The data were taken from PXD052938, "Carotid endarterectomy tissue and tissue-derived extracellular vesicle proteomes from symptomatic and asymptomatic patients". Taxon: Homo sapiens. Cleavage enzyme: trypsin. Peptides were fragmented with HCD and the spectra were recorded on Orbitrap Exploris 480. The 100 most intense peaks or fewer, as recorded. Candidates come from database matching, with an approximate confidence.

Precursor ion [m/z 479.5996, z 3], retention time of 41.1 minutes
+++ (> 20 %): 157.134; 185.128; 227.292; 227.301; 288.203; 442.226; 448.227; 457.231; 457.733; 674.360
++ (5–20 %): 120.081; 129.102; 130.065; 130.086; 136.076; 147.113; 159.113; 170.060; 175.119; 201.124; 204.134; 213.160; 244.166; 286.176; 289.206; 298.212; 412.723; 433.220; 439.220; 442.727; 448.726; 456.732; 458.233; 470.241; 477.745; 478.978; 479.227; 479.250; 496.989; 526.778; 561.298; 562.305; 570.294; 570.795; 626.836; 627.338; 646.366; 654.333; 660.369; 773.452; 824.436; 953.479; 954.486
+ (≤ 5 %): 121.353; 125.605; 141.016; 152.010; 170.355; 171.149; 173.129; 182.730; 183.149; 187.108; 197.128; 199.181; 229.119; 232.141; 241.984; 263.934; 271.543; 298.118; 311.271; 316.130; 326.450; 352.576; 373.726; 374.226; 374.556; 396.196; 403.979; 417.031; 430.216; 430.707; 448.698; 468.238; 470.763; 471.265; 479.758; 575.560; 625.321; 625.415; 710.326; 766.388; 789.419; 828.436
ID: AIISVEGINHDIR [99%]
Modified residues: none | Chemical formula: C62H105N19O20 | Calculated monoisotopic mass: 1435.7783 Da | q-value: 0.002 | From protein: Inactive carboxypeptidase-like protein X2 (CPXM2, Q8N436) | Position in protein: 659-671 | Organism: Homo sapiens | Termini: one end was not made by the enzyme | Order taken from the database: A1-I2, G7-I8, N9-D11
Matched peaks: a2 (157.134), y1 (175.119), b2 (185.128), y2 (288.203), y2 13C (289.206), b3 (298.212), y7²⁺ (412.723), y8-H2O²⁺ (468.238), y9²⁺ (526.778), y10²⁺ (570.294), y10²⁺ 13C (570.795), y11²⁺ (626.836), y11²⁺ 13C (627.338), y5 (654.333), y7 (824.436), y8 (953.479), y8 13C (954.486)